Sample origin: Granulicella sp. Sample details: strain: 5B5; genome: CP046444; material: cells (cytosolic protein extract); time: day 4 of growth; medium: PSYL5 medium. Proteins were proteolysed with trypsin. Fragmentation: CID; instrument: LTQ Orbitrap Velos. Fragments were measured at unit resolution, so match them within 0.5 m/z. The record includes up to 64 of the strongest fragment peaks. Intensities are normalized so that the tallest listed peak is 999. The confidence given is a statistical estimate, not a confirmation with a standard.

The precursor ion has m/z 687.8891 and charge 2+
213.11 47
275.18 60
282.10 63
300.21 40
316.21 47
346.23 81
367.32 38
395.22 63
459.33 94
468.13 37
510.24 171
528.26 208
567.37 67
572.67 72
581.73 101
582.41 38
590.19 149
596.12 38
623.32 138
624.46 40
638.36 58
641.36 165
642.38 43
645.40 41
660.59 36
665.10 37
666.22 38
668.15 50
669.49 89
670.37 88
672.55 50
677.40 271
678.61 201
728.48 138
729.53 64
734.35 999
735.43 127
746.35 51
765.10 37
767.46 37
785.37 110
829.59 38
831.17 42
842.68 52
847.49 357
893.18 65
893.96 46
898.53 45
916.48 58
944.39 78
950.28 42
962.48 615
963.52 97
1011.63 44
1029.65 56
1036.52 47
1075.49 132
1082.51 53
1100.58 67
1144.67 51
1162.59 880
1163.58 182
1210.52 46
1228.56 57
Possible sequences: unknown
Precursor neutral mass: 1373.764 Da